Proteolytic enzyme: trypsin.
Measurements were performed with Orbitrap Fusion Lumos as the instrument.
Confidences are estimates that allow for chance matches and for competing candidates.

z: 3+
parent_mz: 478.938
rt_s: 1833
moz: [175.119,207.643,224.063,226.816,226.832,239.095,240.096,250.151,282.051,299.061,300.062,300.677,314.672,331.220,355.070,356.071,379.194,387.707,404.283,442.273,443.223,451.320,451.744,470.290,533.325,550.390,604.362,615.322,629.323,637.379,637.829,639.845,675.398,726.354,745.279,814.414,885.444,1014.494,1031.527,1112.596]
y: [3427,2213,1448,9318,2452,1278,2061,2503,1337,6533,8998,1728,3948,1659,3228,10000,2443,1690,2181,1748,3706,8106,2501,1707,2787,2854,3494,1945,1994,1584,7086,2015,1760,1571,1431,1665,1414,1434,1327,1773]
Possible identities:
1. [+304.2071]-VEAAQATERR (confidence 99%)
Chemical formula: C53[13C]7H104N18[15N]2O20 | Calculated mass: 1433.7911 Da | Explained intensity: 20% | Bonds covered: 6 of 9 | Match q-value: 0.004 | Observed mass: 1433.792 Da
What each peak is: y1 (175.119), y2 (331.220), b1 (404.283), y8²⁺ (451.744), b2 (533.325), b3 (604.362), y5-NH3 (615.322), b4 (675.398), y7-NH3 (814.414), y9-NH3 (1014.494), y9 (1031.527)